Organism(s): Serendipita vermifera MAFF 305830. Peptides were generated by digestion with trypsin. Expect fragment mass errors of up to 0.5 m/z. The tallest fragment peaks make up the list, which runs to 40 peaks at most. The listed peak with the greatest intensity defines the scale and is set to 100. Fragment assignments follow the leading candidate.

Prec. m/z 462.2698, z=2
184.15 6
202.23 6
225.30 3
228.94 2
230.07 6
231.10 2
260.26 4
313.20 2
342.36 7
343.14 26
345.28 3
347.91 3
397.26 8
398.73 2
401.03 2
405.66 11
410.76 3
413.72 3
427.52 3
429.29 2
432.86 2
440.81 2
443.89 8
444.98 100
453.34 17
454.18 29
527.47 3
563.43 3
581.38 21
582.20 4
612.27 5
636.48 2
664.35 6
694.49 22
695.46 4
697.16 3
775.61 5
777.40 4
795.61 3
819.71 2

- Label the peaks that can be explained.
  y2 +LK 260.26
y3 +H 397.26
y5 +IA 581.38
y6 +L 694.49
y7(2+) +D 405.66
b2 +ND 230.07
b3 +L 343.14
b6 +IAH 664.35
b7 +L 777.40
a2 202.23
precursor-18(2+) 453.34
precursor-17(2+) 454.18
y5 isotope 582.20
y6 isotope 695.46

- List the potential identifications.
  NDLIAHLK (0.99)

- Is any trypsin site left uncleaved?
  The peptide contains none.

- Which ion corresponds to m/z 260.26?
  m/z 260.26 = y2; the last 2 residues (LK), charge 1+.